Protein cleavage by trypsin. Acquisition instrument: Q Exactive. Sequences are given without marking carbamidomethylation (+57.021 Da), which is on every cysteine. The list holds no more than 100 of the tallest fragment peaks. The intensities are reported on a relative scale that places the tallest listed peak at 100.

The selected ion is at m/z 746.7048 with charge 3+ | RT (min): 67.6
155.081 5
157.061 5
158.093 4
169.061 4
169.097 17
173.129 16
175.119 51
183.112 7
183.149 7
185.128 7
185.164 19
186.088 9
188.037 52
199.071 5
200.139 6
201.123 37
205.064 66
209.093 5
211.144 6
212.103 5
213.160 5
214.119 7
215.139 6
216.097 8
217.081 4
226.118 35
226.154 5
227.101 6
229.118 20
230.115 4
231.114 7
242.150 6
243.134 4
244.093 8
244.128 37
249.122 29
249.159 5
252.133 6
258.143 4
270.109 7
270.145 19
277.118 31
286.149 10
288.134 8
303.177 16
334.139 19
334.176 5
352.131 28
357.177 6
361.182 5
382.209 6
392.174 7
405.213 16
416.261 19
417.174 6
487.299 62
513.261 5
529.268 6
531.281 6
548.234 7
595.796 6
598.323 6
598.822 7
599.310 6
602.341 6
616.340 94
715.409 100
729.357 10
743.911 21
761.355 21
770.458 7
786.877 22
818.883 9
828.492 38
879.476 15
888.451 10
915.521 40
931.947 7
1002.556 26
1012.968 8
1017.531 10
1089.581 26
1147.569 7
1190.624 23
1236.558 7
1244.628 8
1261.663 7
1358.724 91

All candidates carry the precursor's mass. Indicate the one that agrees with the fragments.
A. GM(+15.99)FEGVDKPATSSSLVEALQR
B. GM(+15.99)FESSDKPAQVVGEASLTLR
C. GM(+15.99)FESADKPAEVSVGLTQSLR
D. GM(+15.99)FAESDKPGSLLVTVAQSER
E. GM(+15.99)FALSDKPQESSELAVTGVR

GM(+15.99)FEGVDKPATSSSLVEALQR, labeled A. The matched b and y ions number 19 for A, 5 for B, 6 for C, 6 for D and 5 for E.

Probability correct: 99%
Marked peaks: {"158.093": "y1-NH3", "169.097": "PA internal", "173.129": "SL-CO internal", "175.119": "y1", "183.112": "SL-H2O internal", "185.128": "AL internal", "185.164": "LV-CO internal", "201.123": "SL internal", "205.064": "b2", "213.160": "LV internal", "226.154": "KP internal", "229.118": "VE internal", "242.150": "LQ internal", "244.128": "DK internal", "249.122": "FE-CO internal", "252.133": "PAT-H2O internal", "270.145": "PAT internal", "277.118": "FE internal", "286.149": "y2-NH3", "288.134": "b3-CH4SO", "303.177": "y2", "334.139": "FEG internal", "352.131": "b3", "357.177": "PATS internal", "416.261": "y3", "417.174": "b4-CH4SO", "487.299": "y4", "598.323": "y5-H2O", "599.310": "y5-NH3", "616.340": "y5", "715.409": "y6", "743.911": "y14^2", "828.492": "y7", "879.476": "y17^2", "915.521": "y8", "1002.556": "y9", "1017.531": "y19^2", "1089.581": "y10", "1190.624": "y11", "1236.558": "b12", "1244.628": "y12-NH3", "1261.663": "y12", "1358.724": "y13"}